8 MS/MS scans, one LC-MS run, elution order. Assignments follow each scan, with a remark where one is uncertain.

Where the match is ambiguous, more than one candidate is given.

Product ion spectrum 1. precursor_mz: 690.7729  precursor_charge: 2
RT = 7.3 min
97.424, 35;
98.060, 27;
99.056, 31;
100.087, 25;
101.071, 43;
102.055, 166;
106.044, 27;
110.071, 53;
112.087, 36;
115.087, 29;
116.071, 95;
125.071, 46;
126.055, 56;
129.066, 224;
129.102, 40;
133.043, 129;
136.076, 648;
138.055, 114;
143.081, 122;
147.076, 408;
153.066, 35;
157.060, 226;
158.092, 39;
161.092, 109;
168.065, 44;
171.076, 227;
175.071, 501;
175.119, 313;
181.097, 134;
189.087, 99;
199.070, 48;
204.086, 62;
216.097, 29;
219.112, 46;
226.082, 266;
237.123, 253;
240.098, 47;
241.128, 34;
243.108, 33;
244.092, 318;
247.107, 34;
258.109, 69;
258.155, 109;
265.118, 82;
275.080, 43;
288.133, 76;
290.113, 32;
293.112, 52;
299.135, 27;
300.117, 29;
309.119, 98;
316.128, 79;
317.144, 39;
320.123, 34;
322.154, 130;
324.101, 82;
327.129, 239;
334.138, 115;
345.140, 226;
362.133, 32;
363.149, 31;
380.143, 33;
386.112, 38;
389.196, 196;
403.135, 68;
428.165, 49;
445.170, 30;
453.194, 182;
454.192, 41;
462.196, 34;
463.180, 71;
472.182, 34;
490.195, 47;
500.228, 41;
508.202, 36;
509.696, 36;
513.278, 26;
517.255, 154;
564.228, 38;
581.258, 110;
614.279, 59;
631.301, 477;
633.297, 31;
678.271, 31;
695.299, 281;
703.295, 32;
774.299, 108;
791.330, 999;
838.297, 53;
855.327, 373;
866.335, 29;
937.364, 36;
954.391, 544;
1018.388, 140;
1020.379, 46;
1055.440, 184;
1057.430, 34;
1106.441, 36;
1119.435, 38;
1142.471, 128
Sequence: SSSTYC(cam)NQMM(ox)R
Estimated confidence: 0.95
Next best: nothing close
Peak labels: 101.071 (Q immonium), 112.087 (R-NH3 immonium), 133.043 (C(cam) immonium), 136.076 (Y immonium), 147.076 (a2), 157.060 (b2-H2O), 158.092 (y1-NH3), 175.071 (b2), 175.119 (y1), 244.092 (b3-H2O), 258.155 (y2-CH4SO), 322.154 (y2), 345.140 (b4-H2O), 363.149 (b4), 389.196 (y3-CH4SO), 403.135 (int. C(cam)NQ), 428.165 (y6++), 453.194 (y3), 508.202 (b5-H2O), 509.696 (y7++), 517.255 (y4-CH4SO), 564.228 (y4-NH3), 581.258 (y4), 631.301 (y5-CH4SO), 678.271 (y5-NH3), 695.299 (y5), 791.330 (y6-CH4SO), 838.297 (y6-NH3), 855.327 (y6), 954.391 (y7-CH4SO), 1018.388 (y7), 1055.440 (y8-CH4SO), 1119.435 (y8), 1142.471 (y9-CH4SO)

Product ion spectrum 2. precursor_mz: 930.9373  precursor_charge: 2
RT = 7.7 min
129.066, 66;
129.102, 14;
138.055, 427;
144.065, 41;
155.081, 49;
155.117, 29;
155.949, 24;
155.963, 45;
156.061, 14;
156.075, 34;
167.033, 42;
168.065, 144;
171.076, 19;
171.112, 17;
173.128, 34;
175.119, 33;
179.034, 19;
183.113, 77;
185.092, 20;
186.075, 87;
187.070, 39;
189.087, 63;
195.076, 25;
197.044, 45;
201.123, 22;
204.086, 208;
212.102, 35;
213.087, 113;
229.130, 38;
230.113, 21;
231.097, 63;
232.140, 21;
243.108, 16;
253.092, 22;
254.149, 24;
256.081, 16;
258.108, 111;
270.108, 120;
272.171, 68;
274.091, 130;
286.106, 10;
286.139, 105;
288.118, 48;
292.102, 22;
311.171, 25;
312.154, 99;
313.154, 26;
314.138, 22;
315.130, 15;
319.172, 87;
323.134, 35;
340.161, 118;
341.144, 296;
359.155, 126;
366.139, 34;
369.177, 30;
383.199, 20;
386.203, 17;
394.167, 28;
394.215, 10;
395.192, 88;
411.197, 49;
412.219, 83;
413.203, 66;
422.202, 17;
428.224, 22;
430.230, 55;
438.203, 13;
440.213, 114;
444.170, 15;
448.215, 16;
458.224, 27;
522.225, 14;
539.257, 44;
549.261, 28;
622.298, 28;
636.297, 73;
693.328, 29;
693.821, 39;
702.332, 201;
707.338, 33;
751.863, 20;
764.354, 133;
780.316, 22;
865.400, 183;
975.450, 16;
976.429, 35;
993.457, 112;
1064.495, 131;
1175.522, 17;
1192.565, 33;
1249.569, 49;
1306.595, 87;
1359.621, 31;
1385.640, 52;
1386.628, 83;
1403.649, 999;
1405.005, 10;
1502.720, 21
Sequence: AGETVPGGQAQTGASTESGR
Estimated confidence: 0.99
Next best: nothing close
Peak labels: 129.066 (b2), 155.081 (int. PG), 171.076 (int. ST-H2O), 173.128 (int. TV-CO), 175.119 (y1), 183.113 (int. TV-H2O), 187.070 (int. GE), 189.087 (int. ST), 201.123 (int. TV), 212.102 (int. PGG), 213.087 (int. ET-H2O), 230.113 (a3), 231.097 (int. ET), 232.140 (y2), 243.108 (int. GGQ), 254.149 (int. VPG), 258.108 (b3), 270.108 (int. GET-H2O), 288.118 (int. GET), 311.171 (int. VPGG), 319.172 (y3), 340.161 (int. PGGQ), 341.144 (b4-H2O), 359.155 (b4), 411.197 (int. PGGQA), 430.230 (a5), 440.213 (b5-H2O), 448.215 (y4), 458.224 (b5), 539.257 (int. PGGQAQ), 549.261 (y5), 636.297 (y6), 693.328 (y15-H2O++), 693.821 (y15-NH3++), 702.332 (y15++), 707.338 (y7), 751.863 (y16++), 764.354 (y8), 865.400 (y9), 975.450 (y10-H2O), 976.429 (y10-NH3), 993.457 (y10), 1064.495 (y11), 1175.522 (y12-NH3), 1192.565 (y12), 1249.569 (y13), 1306.595 (y14), 1385.640 (y15-H2O), 1386.628 (y15-NH3), 1403.649 (y15), 1502.720 (y16)

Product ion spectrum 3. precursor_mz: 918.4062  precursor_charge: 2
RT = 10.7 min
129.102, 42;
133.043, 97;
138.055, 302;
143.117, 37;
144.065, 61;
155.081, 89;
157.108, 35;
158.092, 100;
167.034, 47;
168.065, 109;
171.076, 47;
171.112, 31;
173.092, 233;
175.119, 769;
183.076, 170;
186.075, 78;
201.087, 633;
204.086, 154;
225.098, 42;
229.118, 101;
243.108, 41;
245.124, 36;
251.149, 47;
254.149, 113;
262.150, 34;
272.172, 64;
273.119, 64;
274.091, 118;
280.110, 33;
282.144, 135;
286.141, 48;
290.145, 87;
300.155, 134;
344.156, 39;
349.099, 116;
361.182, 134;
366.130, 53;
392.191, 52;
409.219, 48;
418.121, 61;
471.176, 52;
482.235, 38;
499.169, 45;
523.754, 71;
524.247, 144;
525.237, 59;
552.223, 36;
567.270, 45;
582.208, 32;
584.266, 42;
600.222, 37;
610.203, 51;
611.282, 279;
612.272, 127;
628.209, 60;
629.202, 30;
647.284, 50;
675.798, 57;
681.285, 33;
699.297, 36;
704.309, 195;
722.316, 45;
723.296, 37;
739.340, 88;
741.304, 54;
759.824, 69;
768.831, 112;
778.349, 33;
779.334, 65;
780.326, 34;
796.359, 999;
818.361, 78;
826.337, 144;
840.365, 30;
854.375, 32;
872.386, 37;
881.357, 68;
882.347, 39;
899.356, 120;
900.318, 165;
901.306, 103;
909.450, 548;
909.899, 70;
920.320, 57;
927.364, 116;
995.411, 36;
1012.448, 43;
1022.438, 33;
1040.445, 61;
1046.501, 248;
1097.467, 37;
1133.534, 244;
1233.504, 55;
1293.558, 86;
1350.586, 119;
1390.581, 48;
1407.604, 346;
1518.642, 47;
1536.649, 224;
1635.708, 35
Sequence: EAVEGGC(cam)SHLGQSYADR
Estimated confidence: 0.99
Next best: nothing close
Peak labels: 133.043 (C(cam) immonium), 143.117 (int. AV-CO), 157.108 (y1-H2O), 158.092 (y1-NH3), 171.112 (int. AV), 173.092 (a2), 175.119 (y1), 183.076 (b2-H2O), 201.087 (b2), 225.098 (int. SH), 229.118 (int. VE), 251.149 (int. HL), 273.119 (y2-NH3), 282.144 (b3-H2O), 286.141 (int. VEG), 290.145 (y2), 300.155 (b3), 344.156 (y3-NH3), 361.182 (y3), 523.754 (y9++), 524.247 (y4), 525.237 (b6-H2O), 567.270 (y10++), 611.282 (y5), 647.284 (y11++), 675.798 (y12++), 704.309 (y13++), 722.316 (y6-NH3), 739.340 (y6), 759.824 (y14-H2O++), 768.831 (y14++), 778.349 (y7-H2O), 779.334 (y7-NH3), 796.359 (y7), 818.361 (y15++), 909.450 (y8), 909.899 (p-NH3++), 927.364 (b9), 1012.448 (a10), 1022.438 (b10-H2O), 1040.445 (b10), 1046.501 (y9), 1097.467 (b11), 1133.534 (y10), 1293.558 (y11), 1350.586 (y12), 1390.581 (y13-NH3), 1407.604 (y13), 1518.642 (y14-H2O), 1536.649 (y14), 1635.708 (y15)

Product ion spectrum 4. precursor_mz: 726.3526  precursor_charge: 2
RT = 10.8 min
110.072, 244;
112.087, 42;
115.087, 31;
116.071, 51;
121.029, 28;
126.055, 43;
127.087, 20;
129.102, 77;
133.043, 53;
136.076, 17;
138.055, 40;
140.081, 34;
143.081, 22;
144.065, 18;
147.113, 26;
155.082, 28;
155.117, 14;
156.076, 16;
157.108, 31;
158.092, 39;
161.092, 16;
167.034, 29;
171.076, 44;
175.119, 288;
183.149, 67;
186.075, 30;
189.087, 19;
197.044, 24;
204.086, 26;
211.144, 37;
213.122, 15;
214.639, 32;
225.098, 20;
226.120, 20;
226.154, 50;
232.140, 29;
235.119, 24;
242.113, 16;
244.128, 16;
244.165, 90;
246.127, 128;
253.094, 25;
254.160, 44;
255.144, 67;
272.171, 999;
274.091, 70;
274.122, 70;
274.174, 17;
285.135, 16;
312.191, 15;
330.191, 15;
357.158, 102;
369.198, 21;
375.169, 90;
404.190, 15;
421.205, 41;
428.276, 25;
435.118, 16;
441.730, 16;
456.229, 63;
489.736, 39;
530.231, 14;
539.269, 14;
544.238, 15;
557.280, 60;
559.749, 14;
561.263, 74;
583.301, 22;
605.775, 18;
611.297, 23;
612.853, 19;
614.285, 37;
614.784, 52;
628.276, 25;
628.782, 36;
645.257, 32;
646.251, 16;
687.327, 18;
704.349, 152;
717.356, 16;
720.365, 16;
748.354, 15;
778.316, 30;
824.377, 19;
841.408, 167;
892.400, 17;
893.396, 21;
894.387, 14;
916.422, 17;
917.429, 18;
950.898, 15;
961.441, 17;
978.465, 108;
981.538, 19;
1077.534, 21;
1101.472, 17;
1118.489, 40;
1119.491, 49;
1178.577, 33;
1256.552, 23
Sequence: C(cam)LTVHHFTSHGR
Estimated confidence: 0.99
Next best: nothing close
Peak labels: 110.072 (H immonium), 112.087 (R-NH3 immonium), 133.043 (a1), 157.108 (y1-H2O), 158.092 (y1-NH3), 175.119 (y1), 232.140 (y2), 246.127 (a2), 274.122 (b2), 357.158 (b3-H2O), 369.198 (y3), 375.169 (b3), 421.205 (y7++), 456.229 (y4), 489.736 (y8++), 539.269 (y9++), 557.280 (y5), 583.301 (a5), 611.297 (b5), 687.327 (y6-NH3), 704.349 (y6), 720.365 (a6), 748.354 (b6), 824.377 (y7-NH3), 841.408 (y7), 961.441 (y8-NH3), 978.465 (y8), 1077.534 (y9), 1178.577 (y10)

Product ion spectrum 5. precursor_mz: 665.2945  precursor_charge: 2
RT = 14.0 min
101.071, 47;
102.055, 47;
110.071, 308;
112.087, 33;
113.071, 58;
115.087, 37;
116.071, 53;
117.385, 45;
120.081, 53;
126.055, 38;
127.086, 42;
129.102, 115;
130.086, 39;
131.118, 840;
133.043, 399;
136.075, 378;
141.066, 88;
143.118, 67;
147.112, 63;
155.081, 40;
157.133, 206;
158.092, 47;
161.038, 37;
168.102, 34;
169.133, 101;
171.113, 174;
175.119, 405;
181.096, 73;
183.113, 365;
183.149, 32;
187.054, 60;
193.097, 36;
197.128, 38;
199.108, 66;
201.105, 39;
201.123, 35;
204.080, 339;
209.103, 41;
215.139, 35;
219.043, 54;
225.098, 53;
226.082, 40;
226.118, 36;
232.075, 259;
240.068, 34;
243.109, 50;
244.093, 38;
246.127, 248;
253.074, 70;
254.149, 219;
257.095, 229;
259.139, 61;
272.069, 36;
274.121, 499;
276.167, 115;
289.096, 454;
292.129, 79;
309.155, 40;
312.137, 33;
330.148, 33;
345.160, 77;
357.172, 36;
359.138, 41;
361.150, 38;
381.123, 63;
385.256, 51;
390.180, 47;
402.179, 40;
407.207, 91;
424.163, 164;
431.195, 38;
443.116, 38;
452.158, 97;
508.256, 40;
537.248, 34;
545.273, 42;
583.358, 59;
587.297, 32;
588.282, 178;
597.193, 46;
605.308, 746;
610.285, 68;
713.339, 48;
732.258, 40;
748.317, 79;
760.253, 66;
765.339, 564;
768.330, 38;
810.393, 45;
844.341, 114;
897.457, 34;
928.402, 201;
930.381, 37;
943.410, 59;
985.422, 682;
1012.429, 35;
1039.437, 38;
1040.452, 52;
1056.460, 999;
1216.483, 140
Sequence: IC(cam)AGYC(cam)PTMTR
Estimated confidence: 0.99
Next best: nothing close
Peak labels: 112.087 (R-NH3 immonium), 133.043 (C(cam) immonium), 136.075 (Y immonium), 158.092 (y1-NH3), 171.113 (int. PT-CO), 175.119 (y1), 181.096 (int. PT-H2O), 199.108 (int. PT), 204.080 (int. C(cam)A-CO), 232.075 (int. C(cam)A), 246.127 (a2), 259.139 (y2-NH3), 274.121 (b2), 276.167 (y2), 289.096 (int. C(cam)AG), 292.129 (int. AGY), 312.137 (int. PTM-H2O), 330.148 (int. PTM), 345.160 (b3), 359.138 (int. C(cam)PT), 381.123 (int. GYC(cam)), 390.180 (y3-NH3), 402.179 (b4), 407.207 (y3), 431.195 (int. PTMT), 452.158 (int. C(cam)AGY), 508.256 (y4), 587.297 (y5-H2O), 588.282 (y5-NH3), 605.308 (y5), 748.317 (y6-NH3), 765.339 (y6), 928.402 (y7), 985.422 (y8), 1039.437 (y9-NH3), 1056.460 (y9), 1216.483 (y10)

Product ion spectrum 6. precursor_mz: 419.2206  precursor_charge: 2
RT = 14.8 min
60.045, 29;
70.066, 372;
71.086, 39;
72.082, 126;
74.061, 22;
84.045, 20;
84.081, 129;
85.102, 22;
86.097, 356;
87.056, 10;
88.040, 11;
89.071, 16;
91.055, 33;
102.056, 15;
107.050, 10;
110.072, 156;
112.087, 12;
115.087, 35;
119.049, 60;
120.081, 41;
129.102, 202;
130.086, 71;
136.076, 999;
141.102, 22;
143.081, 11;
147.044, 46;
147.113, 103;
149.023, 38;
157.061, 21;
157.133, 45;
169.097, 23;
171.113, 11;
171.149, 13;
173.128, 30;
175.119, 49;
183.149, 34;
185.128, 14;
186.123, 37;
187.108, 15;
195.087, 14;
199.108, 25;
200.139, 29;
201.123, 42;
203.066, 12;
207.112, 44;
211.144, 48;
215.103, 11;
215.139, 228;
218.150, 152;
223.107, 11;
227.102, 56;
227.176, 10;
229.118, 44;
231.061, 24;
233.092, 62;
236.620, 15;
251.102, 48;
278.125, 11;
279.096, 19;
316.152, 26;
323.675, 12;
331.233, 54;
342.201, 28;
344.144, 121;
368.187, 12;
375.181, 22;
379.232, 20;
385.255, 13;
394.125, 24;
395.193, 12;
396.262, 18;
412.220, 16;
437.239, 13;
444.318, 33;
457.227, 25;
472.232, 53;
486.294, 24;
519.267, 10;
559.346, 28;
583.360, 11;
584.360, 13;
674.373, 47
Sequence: YDDLLAK
Estimated confidence: 0.95
Next best: nothing close
Peak labels: 84.081 (K-NH3 immonium), 86.097 (L/I immonium), 88.040 (D immonium), 129.102 (y1-H2O), 130.086 (y1-NH3), 136.076 (Y immonium), 147.113 (y1), 157.133 (int. LA-CO), 185.128 (int. LA), 200.139 (y2-H2O), 201.123 (y2-NH3), 203.066 (int. DD-CO), 218.150 (y2), 227.176 (int. LL), 229.118 (int. DL), 231.061 (int. DD), 251.102 (a2), 279.096 (b2), 331.233 (y3), 342.201 (int. DLL), 344.144 (int. DDL), 394.125 (b3), 444.318 (y4), 457.227 (int. DDLL), 559.346 (y5), 674.373 (y6)

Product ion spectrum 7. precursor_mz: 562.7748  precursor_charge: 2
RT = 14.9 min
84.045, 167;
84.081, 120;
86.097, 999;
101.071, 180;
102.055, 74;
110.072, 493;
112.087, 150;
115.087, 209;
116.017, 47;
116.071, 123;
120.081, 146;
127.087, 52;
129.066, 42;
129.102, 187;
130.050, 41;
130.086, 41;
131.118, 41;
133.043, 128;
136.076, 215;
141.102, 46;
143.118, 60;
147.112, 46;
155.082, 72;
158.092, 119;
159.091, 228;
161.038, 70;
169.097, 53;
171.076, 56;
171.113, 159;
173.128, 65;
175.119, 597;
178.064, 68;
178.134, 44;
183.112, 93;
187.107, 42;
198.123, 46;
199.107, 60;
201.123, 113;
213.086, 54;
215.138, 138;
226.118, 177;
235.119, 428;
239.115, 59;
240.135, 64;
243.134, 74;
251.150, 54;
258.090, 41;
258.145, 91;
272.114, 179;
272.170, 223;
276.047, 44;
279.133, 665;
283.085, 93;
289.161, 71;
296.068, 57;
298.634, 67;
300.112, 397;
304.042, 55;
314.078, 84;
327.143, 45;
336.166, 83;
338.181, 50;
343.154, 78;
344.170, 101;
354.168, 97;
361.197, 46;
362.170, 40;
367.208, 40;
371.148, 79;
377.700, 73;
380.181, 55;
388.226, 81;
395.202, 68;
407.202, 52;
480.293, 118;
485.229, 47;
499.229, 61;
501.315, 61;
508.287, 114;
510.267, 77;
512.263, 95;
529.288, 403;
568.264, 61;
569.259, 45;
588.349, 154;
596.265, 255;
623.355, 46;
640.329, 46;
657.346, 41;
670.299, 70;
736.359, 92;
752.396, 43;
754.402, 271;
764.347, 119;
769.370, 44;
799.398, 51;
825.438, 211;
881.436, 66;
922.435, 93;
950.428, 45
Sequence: C(pyrocam)RAPQPAWR
Estimated confidence: 0.75
Next best: nothing close
Peak labels: 84.045 (Q-NH3 immonium), 101.071 (Q immonium), 112.087 (R-NH3 immonium), 116.017 (a1), 158.092 (y1-NH3), 159.091 (W immonium), 175.119 (y1), 272.114 (a2), 283.085 (b2-NH3), 298.634 (b5++), 300.112 (b2), 343.154 (a3), 344.170 (y2-NH3), 361.197 (y2), 371.148 (b3), 377.700 (y6++), 512.263 (y4-NH3), 529.288 (y4), 568.264 (a5), 596.265 (b5), 657.346 (y5), 736.359 (a7), 754.402 (y6), 764.347 (b7), 825.438 (y7), 922.435 (a8), 950.428 (b8)

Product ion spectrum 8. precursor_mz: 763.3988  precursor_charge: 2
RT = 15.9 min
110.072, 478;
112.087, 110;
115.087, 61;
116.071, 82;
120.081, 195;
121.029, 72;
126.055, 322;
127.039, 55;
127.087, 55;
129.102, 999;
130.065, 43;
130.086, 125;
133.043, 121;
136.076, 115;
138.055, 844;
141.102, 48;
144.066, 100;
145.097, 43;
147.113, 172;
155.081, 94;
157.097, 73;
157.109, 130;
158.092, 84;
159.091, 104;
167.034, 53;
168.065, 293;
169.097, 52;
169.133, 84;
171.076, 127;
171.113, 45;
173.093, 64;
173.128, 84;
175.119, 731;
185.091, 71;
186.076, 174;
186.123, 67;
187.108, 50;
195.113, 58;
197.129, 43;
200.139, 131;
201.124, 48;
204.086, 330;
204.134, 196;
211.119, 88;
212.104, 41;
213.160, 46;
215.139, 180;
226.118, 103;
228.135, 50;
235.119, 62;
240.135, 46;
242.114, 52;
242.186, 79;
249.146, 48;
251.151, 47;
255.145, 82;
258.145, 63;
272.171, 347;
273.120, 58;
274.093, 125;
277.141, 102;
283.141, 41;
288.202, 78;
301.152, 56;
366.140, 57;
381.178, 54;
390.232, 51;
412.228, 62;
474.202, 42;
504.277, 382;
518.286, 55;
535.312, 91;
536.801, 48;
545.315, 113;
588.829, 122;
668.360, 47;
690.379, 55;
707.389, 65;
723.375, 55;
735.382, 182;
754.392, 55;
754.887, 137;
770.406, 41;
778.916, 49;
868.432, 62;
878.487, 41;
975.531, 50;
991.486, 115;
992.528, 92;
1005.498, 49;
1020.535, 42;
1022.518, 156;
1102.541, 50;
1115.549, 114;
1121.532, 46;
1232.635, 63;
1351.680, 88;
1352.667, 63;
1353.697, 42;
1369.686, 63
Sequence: RHIQPGAFDTLDR
Estimated confidence: 0.85
Next best: nothing close
Peak labels: 110.072 (H immonium), 112.087 (R-NH3 immonium), 120.081 (F immonium), 157.109 (y1-H2O), 158.092 (y1-NH3), 175.119 (y1), 226.118 (int. PGA), 273.120 (y2-NH3), 277.141 (b2-NH3), 283.141 (int. QPG), 390.232 (b3-NH3), 504.277 (y4), 518.286 (b4-NH3), 535.312 (b4), 754.392 (p-H2O++), 754.887 (p-NH3++), 991.486 (y9), 1005.498 (b9-NH3), 1022.518 (b9), 1232.635 (y11), 1351.680 (b12), 1352.667 (y12-NH3), 1369.686 (y12)

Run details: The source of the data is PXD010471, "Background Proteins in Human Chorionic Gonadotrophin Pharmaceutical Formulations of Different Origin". The sample derives from Homo sapiens. Formulations dissolved in 50 mM TEAB, reduced with DTT, alkylated with iodoacetamide, trypsin-digested overnight; LC-MS/MS on a Q Exactive. The enzyme used for digestion was trypsin. Fragment spectra were generated by HCD and measured on Q Exactive.